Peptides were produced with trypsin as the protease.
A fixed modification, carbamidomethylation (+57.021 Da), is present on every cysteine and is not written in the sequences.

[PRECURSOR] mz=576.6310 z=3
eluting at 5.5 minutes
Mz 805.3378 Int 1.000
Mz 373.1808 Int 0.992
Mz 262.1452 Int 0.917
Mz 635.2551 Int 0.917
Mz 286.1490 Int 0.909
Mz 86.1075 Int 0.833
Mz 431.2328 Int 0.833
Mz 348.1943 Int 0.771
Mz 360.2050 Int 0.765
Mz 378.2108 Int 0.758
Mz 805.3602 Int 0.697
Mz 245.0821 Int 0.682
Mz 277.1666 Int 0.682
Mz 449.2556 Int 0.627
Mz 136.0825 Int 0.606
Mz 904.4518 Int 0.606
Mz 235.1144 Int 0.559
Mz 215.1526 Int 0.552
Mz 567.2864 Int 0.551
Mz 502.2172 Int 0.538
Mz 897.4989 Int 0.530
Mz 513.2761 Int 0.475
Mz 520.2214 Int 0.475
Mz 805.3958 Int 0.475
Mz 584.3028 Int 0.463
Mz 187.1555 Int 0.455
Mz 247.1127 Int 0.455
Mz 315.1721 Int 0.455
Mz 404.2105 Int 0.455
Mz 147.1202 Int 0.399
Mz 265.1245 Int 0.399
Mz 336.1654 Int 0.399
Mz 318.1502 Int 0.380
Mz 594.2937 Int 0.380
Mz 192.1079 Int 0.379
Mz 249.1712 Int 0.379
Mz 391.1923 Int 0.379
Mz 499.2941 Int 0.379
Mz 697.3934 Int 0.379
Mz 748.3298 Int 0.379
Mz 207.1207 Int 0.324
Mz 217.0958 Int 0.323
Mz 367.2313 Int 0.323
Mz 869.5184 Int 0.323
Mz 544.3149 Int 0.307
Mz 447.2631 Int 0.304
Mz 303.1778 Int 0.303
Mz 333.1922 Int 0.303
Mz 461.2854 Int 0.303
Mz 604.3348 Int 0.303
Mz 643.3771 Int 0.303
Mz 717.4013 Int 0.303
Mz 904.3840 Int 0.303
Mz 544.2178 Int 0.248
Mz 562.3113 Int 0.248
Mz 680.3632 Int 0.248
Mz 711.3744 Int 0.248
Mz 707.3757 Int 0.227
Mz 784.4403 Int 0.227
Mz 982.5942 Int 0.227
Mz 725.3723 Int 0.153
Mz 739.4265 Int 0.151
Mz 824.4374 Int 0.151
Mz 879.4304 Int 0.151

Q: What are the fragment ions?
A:
y2 +DK 262.15
y3 +E 391.19
y4 +E 520.22
y5 +D 635.26
y6 +L 748.33
y7 +G 805.36
y8 +V 904.45
y11++ +ALV 594.29
b2 +YT 265.12
b3 +L 378.21
b6 +YAL 725.37
b7 +V 824.44
y3-H2O 373.18
y4-H2O 502.22
b2-H2O 247.11
b3-H2O 360.21
b6-H2O 707.38
a6 697.39
int(LYA) 348.19
int(YALV) 447.26

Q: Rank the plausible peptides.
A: YTLYALVVGLDEEDK
Confidence: 0.99

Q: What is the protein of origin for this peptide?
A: Glycosyltransferase family 8 protein (F7218_06430, A0A7K1P199, Helicobacter pylori), residues 50 to 64 (other genes whose proteins hold it: 1).